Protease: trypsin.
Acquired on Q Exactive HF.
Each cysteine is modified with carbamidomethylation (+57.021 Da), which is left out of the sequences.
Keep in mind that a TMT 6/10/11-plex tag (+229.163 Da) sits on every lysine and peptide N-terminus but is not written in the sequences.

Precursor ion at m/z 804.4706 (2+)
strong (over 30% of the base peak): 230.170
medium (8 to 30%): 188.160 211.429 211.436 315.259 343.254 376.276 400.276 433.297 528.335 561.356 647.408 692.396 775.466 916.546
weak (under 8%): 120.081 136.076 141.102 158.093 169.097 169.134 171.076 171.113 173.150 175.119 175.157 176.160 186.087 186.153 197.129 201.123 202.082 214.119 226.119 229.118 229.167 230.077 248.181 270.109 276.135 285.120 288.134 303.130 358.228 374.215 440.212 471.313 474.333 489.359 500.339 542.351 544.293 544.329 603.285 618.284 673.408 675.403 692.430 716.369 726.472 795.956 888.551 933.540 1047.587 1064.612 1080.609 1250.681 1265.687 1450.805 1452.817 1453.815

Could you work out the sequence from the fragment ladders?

The precursor ion at m/z 804.4706 carries charge 2+, so its neutral mass is 1606.927 Da.

From a start of water plus a proton (19.018), the y ions read from the C-terminal end:
y1 376.276: +357.258 = K(+229.16)
y2 433.297: +57.021 = G
y3 561.356: +128.059 = Q
y4 692.396: +131.040 = M
y6 933.540: +241.144 = maybe L/I + Q; order not shown
y7 1080.609: +147.069 = F
y9 1265.687: +185.078 = maybe A + N, or G + Q; order not shown
Intact peptide (MH+) less the final y ion: 342.25 = L/I with the terminal +229.16

b-ion series, N-terminus onward, starting at 1.007 (a proton):
b1 343.254: +342.247 = L/I with the terminal +229.16
b2 400.276: +57.022 = G
b3 528.335: +128.059 = Q
b4 675.403: +147.068 = F
b6 916.546: +241.143 = maybe L/I + Q; order not shown
b7 1047.587: +131.041 = M
Taking water and the last b ion from MH+ leaves 542.34 = a stretch that the mass alone does not identify

The steps fix LGQF<gap 241.143>MQGK, where a mass stands for residues that they leave open. Any L could be I.

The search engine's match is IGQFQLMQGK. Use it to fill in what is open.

The gap of 241.143 is QL, calculated 241.143.
Total: 1606.927 Da calculated, 1606.927 Da from the precursor.

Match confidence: 99%
Labelled peaks: 376.276 is y_1; 433.297 is y_2; 561.356 is y_3; 692.396 is y_4; 933.540 is y_6; 1080.609 is y_7; 1265.687 is y_9; 343.254 is b_1; 400.276 is b_2; 528.335 is b_3; 675.403 is b_4; 916.546 is b_6; 1047.587 is b_7; 544.329 is y_3-NH3; 315.259 is a_1; 500.339 is a_3; 647.408 is a_4; 888.551 is a_6; 795.956 is parent-NH3 2+; 120.081 is F immonium; 230.170 is intact tag